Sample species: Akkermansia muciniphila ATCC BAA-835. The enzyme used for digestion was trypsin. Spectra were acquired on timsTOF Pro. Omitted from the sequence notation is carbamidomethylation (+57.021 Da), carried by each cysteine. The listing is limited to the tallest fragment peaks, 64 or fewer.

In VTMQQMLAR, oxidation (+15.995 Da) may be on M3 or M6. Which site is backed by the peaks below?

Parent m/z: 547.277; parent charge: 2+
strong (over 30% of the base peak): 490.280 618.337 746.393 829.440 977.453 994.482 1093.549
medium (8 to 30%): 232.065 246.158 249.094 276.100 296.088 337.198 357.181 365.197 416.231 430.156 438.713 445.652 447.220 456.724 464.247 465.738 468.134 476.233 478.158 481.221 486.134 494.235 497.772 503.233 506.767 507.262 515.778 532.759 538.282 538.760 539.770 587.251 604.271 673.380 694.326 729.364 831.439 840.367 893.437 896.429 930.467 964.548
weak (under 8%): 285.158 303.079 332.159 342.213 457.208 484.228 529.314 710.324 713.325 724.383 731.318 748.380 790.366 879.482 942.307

The modification sits at M3, so the peptide is VTM[Oxidation]QQMLAR. y4 at 490.280, y5 at 618.337 and y6 at 746.393 can be explained by M3 but not by M6.

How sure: high, 99%
What each peak is:
246.158  y2
276.100  int(M[Oxidation]Q)
342.213  y3-NH3
438.713  y7-NH3 2+
447.220  y7 2+
490.280  y4
538.282  precursor-H2O 2+
538.760  precursor-NH3 2+
587.251  b5-NH3
604.271  b5
618.337  y5
729.364  y6-NH3
746.393  y6
829.440  y7-CH4SO
893.437  y7
977.453  y8-NH3
994.482  y8
1093.549  precursor